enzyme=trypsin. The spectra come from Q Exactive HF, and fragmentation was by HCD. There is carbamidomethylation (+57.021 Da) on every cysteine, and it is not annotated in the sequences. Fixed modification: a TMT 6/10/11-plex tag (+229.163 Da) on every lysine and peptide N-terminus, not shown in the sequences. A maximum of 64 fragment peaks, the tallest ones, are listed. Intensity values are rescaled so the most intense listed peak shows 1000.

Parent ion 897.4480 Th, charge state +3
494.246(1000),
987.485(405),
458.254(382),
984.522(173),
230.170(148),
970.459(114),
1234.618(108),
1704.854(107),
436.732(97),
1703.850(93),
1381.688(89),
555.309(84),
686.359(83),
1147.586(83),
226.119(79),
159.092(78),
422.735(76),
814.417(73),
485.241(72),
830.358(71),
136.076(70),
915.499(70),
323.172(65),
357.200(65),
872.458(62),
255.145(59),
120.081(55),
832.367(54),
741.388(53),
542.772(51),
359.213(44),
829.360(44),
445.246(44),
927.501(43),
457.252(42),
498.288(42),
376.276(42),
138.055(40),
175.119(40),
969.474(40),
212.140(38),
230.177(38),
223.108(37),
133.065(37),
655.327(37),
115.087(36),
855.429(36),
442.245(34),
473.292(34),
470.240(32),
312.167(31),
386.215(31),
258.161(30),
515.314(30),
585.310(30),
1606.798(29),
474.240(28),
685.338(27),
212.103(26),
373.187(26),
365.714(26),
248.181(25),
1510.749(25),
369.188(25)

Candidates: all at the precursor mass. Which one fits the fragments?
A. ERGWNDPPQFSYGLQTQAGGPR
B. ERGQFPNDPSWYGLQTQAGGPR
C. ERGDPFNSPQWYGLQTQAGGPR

Answer: A (ERGWNDPPQFSYGLQTQAGGPR).

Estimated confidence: 99%
Interpreted peaks: imm F = 120.081, imm Y = 136.076, imm W = 159.092, y1 = 175.119, internal GGP = 212.103, internal PQ = 226.119, cleaved tag = 230.170, y2-NH3 = 255.145, b2++ = 258.161, y3-NH3 = 312.167, internal PPQ = 323.172, b1 = 359.213, y4-NH3 = 369.188, internal PQF = 373.187, y4 = 386.215, b5++ = 436.732, y5 = 457.252, internal PPQF = 470.240, b6-H2O++ = 485.241, b6++ = 494.246, b2-NH3 = 498.288, b2 = 515.314, b7++ = 542.772, b3-NH3 = 555.309, y6 = 585.310, b9++ = 655.327, y7 = 686.359, b4-NH3 = 741.388, y8 = 814.417, b5-NH3 = 855.429, b5 = 872.458, y9 = 927.501, b6-H2O = 969.474, b6-NH3 = 970.459, y10 = 984.522, b6 = 987.485, y11 = 1147.586, y12 = 1234.618, y13 = 1381.688, y15 = 1606.798, y16 = 1703.850, y16 isotope = 1704.854